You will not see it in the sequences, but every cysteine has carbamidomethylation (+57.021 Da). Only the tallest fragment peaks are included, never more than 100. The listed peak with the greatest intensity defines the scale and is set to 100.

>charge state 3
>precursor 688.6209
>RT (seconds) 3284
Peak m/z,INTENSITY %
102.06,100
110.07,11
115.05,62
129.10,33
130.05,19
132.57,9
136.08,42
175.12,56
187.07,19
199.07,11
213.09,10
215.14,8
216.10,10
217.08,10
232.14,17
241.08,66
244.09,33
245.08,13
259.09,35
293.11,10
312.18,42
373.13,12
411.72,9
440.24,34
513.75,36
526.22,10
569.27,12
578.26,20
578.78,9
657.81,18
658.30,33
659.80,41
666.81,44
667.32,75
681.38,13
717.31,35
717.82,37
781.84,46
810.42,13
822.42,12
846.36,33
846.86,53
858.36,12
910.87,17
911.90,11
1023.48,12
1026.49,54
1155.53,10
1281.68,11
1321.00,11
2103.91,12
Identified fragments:
* 102.06 = Imm-E
* 110.07 = Imm-H
* 115.05 = b2
* 136.08 = Imm-Y
* 175.12 = y1
* 187.07 = GE internal
* 199.07 = ES-H2O internal
* 216.10 = a3
* 217.08 = ES internal
* 241.08 = EE-H2O internal
* 244.09 = b3
* 245.08 = ED internal
* 259.09 = EE internal
* 293.11 = YE internal
* 312.18 = y2
* 373.13 = b4
* 440.24 = y3
* 513.75 = y8++
* 569.27 = y9-H2O++
* 578.26 = y9++
* 659.80 = y10++
* 681.38 = y5
* 717.31 = y11++
* 717.82 = y11++ iso1
* 781.84 = y12++
* 810.42 = y6
* 846.36 = y13++
* 846.86 = y13++ iso1
* 910.87 = y14++
* 1026.49 = y8
* 1155.53 = y9
Suggested sequence: GGEEEEDYESEEQLQHR [0.99]
Modified residues: none
Elemental formula: C83H122N24O38
Calculated mass: 2062.8352 Da
Error: +2.8 ppm
Cleavages seen: 13 of 16
Species: Homo sapiens
Precursor neutral mass: 2062.841 Da

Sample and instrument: The biological material was derived from Homo sapiens. Recorded for this sample: method: Q Exactive, LC-MS/MS. Fragmentation was carried out by HCD.